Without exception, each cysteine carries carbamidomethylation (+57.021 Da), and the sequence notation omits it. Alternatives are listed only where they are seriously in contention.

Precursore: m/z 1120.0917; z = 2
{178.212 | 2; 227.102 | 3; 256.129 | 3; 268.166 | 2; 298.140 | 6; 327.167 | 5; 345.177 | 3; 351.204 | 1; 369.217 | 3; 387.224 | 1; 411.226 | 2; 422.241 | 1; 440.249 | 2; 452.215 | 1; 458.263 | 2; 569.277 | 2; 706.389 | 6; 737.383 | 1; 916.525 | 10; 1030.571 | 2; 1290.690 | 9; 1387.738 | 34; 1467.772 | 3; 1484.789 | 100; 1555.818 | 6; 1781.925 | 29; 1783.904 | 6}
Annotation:
  1484.789 y13
  1387.738 y12
  1781.925 y16
  916.525 y8
  1290.690 y11
  706.389 y6
  298.140 int(APE)
  1555.818 y14
  1467.772 y13-NH3
  227.102 int(PE)
  345.177 int(TATA)
  369.217 b4-H2O
  1030.571 y9
  440.249 b5-H2O
  268.166 b3-H2O
  569.277 int(PPPYN)
  458.263 b5
  422.241 int(NPLP)
  387.224 b4
  737.383 b8-H2O
Proposed peptide: ITATAPEAPPPYNPLPYTAVR
Confidence in the match: highly likely, 90%
Alternative assignments: none close
Theoretical neutral mass: 2238.1685 Da | Mass error: +0.2 ppm | Explained intensity: 92% | Bond coverage: 9 of 20 | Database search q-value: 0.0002 | From protein: Uncharacterized protein LOC113508294 isoform X1 (LOC113508294, A0A7E5X3N7) | Position in protein: 155-175 | Stretches of unproven order: I1-T4, P6-E7, P11-Y12, P14-L15, P16-R21

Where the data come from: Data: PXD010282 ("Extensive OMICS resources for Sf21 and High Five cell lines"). Species listed for the study: Spodoptera frugiperda and Trichoplusia ni. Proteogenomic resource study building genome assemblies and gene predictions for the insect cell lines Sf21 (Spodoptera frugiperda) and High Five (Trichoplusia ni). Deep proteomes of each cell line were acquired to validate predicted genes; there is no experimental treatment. Proteolysis was carried out with trypsin. The software merged each recognised isotope cluster into one peak at charge 1.